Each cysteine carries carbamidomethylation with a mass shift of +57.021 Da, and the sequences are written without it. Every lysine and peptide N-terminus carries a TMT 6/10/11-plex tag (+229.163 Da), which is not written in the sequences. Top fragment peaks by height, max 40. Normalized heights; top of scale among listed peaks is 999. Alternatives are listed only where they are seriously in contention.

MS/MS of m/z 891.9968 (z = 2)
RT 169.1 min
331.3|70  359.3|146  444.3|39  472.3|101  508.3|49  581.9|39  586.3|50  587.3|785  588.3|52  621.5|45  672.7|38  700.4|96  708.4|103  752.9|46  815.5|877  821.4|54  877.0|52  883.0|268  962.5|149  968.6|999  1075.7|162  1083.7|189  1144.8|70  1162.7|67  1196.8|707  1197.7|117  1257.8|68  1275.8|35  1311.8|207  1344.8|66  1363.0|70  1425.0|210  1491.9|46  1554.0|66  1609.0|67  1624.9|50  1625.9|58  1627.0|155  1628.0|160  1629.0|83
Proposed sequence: ELDIDFLSLSFVR
Est. probability: 99%
Molecular formula: C80[13C]4H132N17[15N]O24
Precursor error: +1.3 ppm
Explained intensity: 87%
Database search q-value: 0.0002
Observed mass: 1781.979 Da
Residues the ladder does not order: F11-V12
Fragment assignments: [(968.6, "y8"), (815.5, "b5"), (587.3, "b3"), (1196.8, "y10"), (883.0, "precursor-H2O^2"), (1425.0, "y12"), (1311.8, "y11"), (1083.7, "y9"), (1075.7, "b7"), (962.5, "b6"), (359.3, "b1"), (1197.7, "y10 M+1"), (708.4, "y6"), (472.3, "b2"), (700.4, "b4"), (1144.8, "b8-H2O"), (1363.0, "b10"), (331.3, "a1"), (1257.8, "b9-H2O"), (1609.0, "b12"), (1162.7, "b8"), (1344.8, "b10-H2O"), (588.3, "b3 M+1"), (508.3, "y4"), (1491.9, "b11-H2O"), (621.5, "y5"), (444.3, "a2"), (1275.8, "b9")]

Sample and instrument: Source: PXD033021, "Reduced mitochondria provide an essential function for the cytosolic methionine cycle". The sample was sourced from Paratrimastix pyriformis. Conditions of this sample: material: cells; tmt channels: differential centrifugation subcellular fractions (LOPIT). The digestion used trypsin. Recorded with CID fragmentation (instrument: Orbitrap Fusion). Fragments were measured at unit resolution, so match them within 0.5 m/z.